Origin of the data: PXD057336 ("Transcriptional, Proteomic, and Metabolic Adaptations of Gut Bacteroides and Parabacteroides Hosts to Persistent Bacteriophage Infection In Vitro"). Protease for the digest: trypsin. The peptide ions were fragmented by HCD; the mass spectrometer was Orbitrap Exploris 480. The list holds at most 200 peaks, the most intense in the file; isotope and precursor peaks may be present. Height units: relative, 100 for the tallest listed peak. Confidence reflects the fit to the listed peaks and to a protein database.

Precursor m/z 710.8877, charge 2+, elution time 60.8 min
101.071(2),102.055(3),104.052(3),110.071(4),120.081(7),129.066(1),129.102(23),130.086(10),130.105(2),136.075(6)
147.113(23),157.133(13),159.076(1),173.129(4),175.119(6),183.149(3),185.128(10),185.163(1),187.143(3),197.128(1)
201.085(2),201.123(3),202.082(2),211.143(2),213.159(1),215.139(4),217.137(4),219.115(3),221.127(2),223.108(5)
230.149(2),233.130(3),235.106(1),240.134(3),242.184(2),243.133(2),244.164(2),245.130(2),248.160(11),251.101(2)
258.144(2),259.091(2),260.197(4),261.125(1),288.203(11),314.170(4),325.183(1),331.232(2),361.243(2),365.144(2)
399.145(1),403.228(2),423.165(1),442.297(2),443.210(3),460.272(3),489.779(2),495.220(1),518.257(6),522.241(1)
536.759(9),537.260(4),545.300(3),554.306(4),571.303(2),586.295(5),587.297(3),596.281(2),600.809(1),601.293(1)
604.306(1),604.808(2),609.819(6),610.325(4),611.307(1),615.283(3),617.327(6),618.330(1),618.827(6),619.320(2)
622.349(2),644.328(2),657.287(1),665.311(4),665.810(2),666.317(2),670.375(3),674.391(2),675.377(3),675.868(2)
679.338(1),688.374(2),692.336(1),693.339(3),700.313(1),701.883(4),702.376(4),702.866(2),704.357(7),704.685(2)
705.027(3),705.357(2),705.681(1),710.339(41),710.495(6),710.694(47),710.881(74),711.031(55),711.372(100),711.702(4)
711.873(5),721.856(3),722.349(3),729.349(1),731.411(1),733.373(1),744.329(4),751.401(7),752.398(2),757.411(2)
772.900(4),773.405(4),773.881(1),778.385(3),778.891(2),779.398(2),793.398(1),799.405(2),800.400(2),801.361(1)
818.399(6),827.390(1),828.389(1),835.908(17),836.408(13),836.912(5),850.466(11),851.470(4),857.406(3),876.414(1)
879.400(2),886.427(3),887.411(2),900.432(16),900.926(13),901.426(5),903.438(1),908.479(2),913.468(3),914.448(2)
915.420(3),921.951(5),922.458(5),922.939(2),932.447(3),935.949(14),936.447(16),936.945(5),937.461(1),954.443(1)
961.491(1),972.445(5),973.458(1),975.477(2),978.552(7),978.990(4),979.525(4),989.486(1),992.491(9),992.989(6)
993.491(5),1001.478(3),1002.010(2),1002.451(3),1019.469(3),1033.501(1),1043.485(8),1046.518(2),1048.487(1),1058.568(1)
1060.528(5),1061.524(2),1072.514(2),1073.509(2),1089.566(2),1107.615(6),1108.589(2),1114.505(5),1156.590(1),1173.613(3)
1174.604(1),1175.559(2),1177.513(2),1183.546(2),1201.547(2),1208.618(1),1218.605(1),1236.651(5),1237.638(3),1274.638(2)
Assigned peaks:
y1 147.11
y2 248.16
y3 361.24
y5 622.35
y6 751.40
y7 850.47
y8 978.55
y8++ 489.78
y9 1107.62
y9++ 554.31
y10 1236.65
y10++ 618.83
y11++ 675.38
b2 185.13
b3 314.17
b4 443.21
b5 571.30
b6 670.38
b7 799.41
b8 913.47
b9 1060.53
b10 1173.61
y1-H2O 129.10
y1-NH3 130.09
y2-H2O 230.15
y9-H2O++ 545.30
y10-H2O++ 609.82
b10-NH3 1156.59
a2 157.13
parent-H2O++ 701.88
parent-NH3++ 702.38
Imm-E 102.06
Imm-F 120.08
y1-H2O M+1 130.11
y10-H2O++ M+1 610.33
y6 M+1 752.40
y7 M+1 851.47
b9 M+1 1061.52
Top hit: ALEEKVENFITK
ID confidence: 99%
Molecular formula: C64H105N15O21
Intensity explained: 21%
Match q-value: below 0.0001
Observed mass: 1419.761 Da
Order not shown by the fragments: none
Probable co-eluting peptide: SYNIHELDAASNNSVDDIR (3+), giving y1 175.12, b2 251.10, y2 288.20, b3 365.14, y3 403.23, y4 518.26, b5 615.28, y5 617.33, y6 704.36, b6 744.33, y7 818.40, y8 932.45, b8 972.45, y9 1019.47, b9 1043.49, b11 1201.55